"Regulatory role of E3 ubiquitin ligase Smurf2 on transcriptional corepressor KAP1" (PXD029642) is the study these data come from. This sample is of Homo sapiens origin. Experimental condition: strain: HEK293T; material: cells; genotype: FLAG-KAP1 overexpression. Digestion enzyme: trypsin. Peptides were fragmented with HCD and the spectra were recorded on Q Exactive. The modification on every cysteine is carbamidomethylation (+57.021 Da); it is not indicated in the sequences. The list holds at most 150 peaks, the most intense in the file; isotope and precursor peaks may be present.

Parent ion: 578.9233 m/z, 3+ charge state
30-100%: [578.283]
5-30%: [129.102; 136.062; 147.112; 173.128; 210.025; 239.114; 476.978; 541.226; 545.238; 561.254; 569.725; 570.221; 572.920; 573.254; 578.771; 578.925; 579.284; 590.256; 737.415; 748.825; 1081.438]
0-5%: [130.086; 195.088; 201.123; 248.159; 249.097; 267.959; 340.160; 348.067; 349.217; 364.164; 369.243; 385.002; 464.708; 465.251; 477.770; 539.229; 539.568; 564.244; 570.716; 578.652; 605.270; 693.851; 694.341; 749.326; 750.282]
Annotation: 239.11 = b2; 748.83 = y13++; 572.92 = precursor-H2O+++; 129.10 = y1-H2O; 578.93 = precursor+++; 590.26 = y5; 573.25 = precursor-H2O+++ iso1; 1081.44 = y9; 147.11 = y1; 541.23 = y9++; 545.24 = y14+++; 750.28 = y6; 564.24 = b10-H2O++; 340.16 = b3; 130.09 = y1-NH3; 364.16 = y3; 605.27 = y10++; 749.33 = y13++ iso1
Best hit: THTGEKPYACPECGK
Estimated probability: 0.99
Molecular formula: C72H111N21O25S2 | Monoisotopic mass: 1733.7501 Da | Explained intensity: 33% | Bond coverage: 9 of 14 | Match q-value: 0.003 | Protein match: Zinc finger protein 564 (ZNF564, Q8TBZ8) | Species: Homo sapiens | Precursor neutral mass: 1733.748 Da | Order not fixed by the main ion series: G4-E5, P7-A9, P11-E12, C13-G14